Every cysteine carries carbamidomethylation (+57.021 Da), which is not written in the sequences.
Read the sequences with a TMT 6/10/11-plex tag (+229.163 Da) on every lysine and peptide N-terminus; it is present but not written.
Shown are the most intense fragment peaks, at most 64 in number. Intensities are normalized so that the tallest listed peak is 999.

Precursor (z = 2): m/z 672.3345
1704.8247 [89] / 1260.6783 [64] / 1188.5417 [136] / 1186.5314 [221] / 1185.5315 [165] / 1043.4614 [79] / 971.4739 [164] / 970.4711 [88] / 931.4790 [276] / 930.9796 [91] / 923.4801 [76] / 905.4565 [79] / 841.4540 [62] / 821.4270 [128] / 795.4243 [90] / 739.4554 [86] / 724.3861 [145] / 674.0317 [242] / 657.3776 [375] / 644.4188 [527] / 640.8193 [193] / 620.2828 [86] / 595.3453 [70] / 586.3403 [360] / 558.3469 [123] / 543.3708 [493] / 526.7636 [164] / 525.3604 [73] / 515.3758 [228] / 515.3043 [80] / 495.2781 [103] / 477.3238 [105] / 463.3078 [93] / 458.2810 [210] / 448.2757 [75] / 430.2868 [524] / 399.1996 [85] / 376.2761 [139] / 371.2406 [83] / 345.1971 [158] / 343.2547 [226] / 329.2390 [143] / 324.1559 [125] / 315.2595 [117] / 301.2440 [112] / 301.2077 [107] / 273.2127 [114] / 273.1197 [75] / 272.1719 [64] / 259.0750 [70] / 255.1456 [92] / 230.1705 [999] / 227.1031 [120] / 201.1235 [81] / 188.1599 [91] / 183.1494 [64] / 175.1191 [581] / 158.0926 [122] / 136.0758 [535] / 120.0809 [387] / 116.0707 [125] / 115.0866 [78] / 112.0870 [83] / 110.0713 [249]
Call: AFFEAQMDR - firm
Modified residues: only the fixed ones
Chemical formula: C57[13C]4H91N14[15N]O17S
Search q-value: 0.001
Measured neutral mass: 1342.654 Da
Residues whose order the peaks leave open: M7-D8
Explained peaks:
- y1, 175.1191
- y5, 620.2828
- y8, 1043.4614
- b1, 301.2077
- b2, 448.2757
- b3, 595.3453
- b4, 724.3861
- b5, 795.4243
- b6, 923.4801
- y1-NH3, 158.0926
- y2-NH3, 273.1197
- a1, 273.2127
- imm R-NH3, 112.0870
- imm F, 120.0809
- cleaved tag, 230.1705

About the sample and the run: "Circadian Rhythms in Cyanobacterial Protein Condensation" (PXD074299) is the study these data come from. The analysed material came from Synechococcus elongatus PCC 7942 = FACHB-805. The study asks how the circadian clock controls glycogen metabolism in the cyanobacterium Synechococcus elongatus PCC 7942, focusing on rhythmic condensation of glycogen synthase GlgA. Cells collected at dawn and dusk were separated into insoluble pellet and soluble supernatant fractions, and their proteomes were compared by TMT-labelled quantitative proteomics. Sample conditions: strain: PCC 7942; time: dawn; extract: insoluble pellet fraction. Cleavage enzyme: trypsin. Spectra were recorded on Orbitrap Fusion Lumos using HCD fragmentation.